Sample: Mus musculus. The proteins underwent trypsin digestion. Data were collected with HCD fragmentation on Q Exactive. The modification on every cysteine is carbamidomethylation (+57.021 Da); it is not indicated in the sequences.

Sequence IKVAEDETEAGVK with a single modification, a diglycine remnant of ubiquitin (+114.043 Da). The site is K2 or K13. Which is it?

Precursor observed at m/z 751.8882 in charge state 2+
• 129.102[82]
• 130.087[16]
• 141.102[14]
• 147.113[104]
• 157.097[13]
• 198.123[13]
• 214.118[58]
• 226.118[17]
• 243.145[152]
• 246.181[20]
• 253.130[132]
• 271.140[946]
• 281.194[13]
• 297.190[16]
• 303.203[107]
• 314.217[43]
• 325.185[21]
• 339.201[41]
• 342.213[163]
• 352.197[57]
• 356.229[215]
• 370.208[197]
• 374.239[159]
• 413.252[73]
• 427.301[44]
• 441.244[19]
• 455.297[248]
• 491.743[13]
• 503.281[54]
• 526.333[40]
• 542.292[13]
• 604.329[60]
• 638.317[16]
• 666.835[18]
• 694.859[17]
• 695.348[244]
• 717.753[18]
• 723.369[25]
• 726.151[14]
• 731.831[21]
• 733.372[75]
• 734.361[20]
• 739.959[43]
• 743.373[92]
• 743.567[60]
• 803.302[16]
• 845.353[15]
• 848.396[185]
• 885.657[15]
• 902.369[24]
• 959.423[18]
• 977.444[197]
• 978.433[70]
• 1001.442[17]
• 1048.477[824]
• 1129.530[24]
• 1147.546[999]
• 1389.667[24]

The modification is assigned to K2: IK[+114.0429]VAEDETEAGVK. The modification must be on K2, not on K13, to fit b3 at 455.297, y10 at 1048.477 and y11 at 1147.546.

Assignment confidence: 99%
Interpreted peaks:
* 129.102 = y1-H2O
* 130.087 = y1-NH3
* 147.113 = y1
* 157.097 = int GV
* 246.181 = y2
* 303.203 = y3
* 314.217 = int K[+114.0429]V-CO
* 339.201 = b2-NH3
* 342.213 = int K[+114.0429]V
* 356.229 = b2
* 374.239 = y4
* 413.252 = int K[+114.0429]VA
* 427.301 = a3
* 455.297 = b3
* 491.743 = b8-H2O^2
* 503.281 = y5
* 526.333 = b4
* 542.292 = int K[+114.0429]VAE
* 604.329 = y6
* 695.348 = y12^2
* 733.372 = y7
* 743.373 = parent-NH3^2
* 848.396 = y8
* 959.423 = y9-H2O
* 977.444 = y9
* 1048.477 = y10
* 1129.530 = b9
* 1147.546 = y11